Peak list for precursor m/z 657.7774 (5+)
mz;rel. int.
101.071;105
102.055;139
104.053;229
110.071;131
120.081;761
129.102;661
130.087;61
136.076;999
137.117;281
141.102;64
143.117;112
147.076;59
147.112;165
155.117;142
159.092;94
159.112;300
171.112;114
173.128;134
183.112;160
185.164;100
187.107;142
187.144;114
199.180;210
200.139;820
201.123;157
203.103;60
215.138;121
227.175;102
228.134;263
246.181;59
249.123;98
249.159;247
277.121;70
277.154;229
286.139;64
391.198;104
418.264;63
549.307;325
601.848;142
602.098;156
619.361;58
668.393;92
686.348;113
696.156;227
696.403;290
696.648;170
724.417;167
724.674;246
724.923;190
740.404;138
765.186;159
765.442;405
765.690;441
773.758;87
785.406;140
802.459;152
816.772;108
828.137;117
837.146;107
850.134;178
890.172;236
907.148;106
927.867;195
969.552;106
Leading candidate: NLYIISVKGIKGRLNRLPAAGVGDMVMATVK
Certainty: good
Molecular formula: C146H254N42O39S2
Theoretical neutral mass: 3283.8625 Da
Precursor error: -3.6 ppm
Share of listed intensity explained: 35%
Bonds covered: 9 of 30
Ion assignments:
- M immonium, 104.05
- y1-H2O, 129.10
- y1-NH3, 130.09
- Y immonium, 136.08
- y1, 147.11
- a2, 200.14
- y4-NH3 2+, 201.12
- b2, 228.13
- y2, 246.18
- b3, 391.20
- y4, 418.26
- y5, 549.31
- y24 3+, 828.14
- y26 3+, 890.17
- y27 3+, 927.87

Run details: Sample from Homo sapiens. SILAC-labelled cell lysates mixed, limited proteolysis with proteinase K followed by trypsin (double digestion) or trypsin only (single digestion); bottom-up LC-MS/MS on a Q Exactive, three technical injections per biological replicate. Sample conditions: material: cell lysate; method: SILAC, Q Exactive; silac pair: MCF-10A vs MCF-7. Digestion was done with trypsin. Note that fragmentation was by HCD.